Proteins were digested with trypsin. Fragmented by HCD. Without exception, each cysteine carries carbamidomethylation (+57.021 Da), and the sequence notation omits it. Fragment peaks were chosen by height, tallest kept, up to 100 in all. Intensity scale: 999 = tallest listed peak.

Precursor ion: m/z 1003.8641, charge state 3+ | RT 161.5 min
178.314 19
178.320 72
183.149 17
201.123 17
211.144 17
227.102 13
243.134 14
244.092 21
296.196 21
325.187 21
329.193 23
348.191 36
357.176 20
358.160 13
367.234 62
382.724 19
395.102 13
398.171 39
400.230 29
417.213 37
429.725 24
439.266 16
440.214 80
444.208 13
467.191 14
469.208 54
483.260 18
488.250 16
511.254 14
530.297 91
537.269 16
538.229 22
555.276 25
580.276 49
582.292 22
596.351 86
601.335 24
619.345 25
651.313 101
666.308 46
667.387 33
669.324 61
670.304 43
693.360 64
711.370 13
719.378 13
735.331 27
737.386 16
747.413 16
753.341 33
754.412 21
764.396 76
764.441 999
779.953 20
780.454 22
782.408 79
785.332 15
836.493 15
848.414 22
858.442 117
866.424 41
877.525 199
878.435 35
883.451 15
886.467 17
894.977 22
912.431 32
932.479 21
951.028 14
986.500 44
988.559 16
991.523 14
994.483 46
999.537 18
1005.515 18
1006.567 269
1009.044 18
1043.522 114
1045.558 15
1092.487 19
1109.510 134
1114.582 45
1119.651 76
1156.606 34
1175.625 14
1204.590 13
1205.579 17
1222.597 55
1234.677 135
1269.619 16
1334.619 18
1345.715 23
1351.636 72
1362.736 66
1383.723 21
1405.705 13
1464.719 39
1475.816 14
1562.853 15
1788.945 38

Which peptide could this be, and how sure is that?
IAYYASLPINDPESLQDIELPAPVAGPR (90%)

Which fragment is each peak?
  329.193 y3 +GPR
  400.230 y4 +A
  596.351 y6 +PV
  667.387 y7 +A
  764.441 y8 +P
  382.724 y8^2
  877.525 y9 +L
  439.266 y9^2
  1006.567 y10 +E
  1119.651 y11 +I
  1234.677 y12 +D
  1362.736 y13 +Q
  1475.816 y14 +L
  1562.853 y15 +S
  1788.945 y17 +PE
  894.977 y17^2
  1114.582 y21^2
  348.191 b3 +IAY
  511.254 b4 +Y
  582.292 b5 +A
  669.324 b6 +S
  782.408 b7 +L
  747.413 y8-NH3
  988.559 y10-H2O
  1345.715 y13-NH3
  886.467 y17-NH3^2
  651.313 b6-H2O
  764.396 b7-H2O
  1204.590 b11-NH3
  483.260 a4
  754.412 a7
  183.149 internal-LP-CO
  201.123 internal-SL
  211.144 internal-LP
  227.102 internal-PE
  243.134 internal-IE
  244.092 internal-QD
  325.187 internal-PIN
  357.176 internal-LQD
  358.160 internal-DIE
  398.171 internal-AYY
  440.214 internal-PIND
  444.208 internal-SLQD
  469.208 internal-AYYA
  537.269 internal-PINDP
  555.276 internal-PESLQ
  666.308 internal-PINDPE
  670.304 internal-PESLQD

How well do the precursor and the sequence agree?
Expected m/z 1003.8571; deviation +7.0 ppm.

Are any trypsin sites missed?
No.

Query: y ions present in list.
y3, y4, y6, y7, y8, y9, y10, y11, y12, y13, y14, y15, y17 and y21.

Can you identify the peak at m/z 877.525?
For m/z 877.525, the assignment is y9: the last 9 residues (LPAPVAGPR), charge 1+.